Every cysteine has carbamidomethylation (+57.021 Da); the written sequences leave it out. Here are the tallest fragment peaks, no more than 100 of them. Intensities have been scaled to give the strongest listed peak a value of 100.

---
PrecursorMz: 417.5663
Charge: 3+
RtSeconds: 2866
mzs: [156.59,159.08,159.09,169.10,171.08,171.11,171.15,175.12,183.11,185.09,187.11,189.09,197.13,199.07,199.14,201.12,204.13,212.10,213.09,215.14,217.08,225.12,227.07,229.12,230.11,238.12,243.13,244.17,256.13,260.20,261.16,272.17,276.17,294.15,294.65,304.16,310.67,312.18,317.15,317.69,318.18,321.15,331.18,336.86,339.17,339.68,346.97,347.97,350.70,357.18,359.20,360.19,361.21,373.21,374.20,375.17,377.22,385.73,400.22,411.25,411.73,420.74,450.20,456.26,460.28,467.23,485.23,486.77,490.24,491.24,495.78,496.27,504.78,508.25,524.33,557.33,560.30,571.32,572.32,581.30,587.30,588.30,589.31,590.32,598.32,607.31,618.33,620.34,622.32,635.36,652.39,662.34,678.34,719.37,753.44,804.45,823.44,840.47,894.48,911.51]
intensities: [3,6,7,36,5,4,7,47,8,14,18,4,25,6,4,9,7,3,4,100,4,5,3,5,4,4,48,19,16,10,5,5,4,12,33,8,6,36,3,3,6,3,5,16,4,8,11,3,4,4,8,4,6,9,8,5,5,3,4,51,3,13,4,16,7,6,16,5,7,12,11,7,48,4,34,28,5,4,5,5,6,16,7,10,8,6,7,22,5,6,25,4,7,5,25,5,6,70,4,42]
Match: IEPASTQIVHR
Match probability: 99%
Could also be: nothing close
Calculated mass: 1249.6779 Da
Precursor mass error: -0.6 ppm
Share of listed intensity explained: 60%
Bond coverage: 9 of 10
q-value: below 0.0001
Source protein: Adenylosuccinate lyase (purB, O66856)
Ions assigned: {"y2(2+)": 156.59, "int. AS": 159.08, "int. PA": 169.10, "int. ST-18": 171.08, "y1": 175.12, "int. ST": 189.09, "int. TQ-18": 212.10, "a2": 215.14, "b2-18": 225.12, "int. TQ": 230.11, "int. PAS-18": 238.12, "b2": 243.13, "int. PAS": 256.13, "y2": 312.18, "int. STQ": 317.15, "y5-17(2+)": 318.18, "y9(3+)": 336.86, "int. PAST": 357.18, "y6(2+)": 377.22, "y3": 411.25, "y7-18(2+)": 411.73, "y7(2+)": 420.74, "y8(2+)": 456.26, "int. PASTQ": 485.23, "y9-18(2+)": 495.78, "y9-17(2+)": 496.27, "y9(2+)": 504.78, "y4": 524.33, "y10-18(2+)": 560.30, "b6-18": 581.30, "int. PASTQI": 598.32, "y5-17": 635.36, "y5": 652.39, "y6": 753.44, "y7-17": 823.44, "y7": 840.47, "y8-17": 894.48, "y8": 911.51}

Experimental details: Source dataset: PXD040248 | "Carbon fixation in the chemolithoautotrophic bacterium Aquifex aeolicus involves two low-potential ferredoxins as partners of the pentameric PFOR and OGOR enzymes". The specimen is from Aquifex aeolicus. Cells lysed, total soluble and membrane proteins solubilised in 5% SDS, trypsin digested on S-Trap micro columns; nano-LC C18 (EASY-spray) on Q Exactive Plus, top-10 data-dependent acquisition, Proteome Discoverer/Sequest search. The sample: strain: VF5; material: cells; medium: SME mineral medium with thiosulfate under H2/CO2; time: late exponential phase; extract: total protein extract (5% SDS), S-Trap digestion. Proteins were proteolysed with trypsin. Fragmentation method: HCD.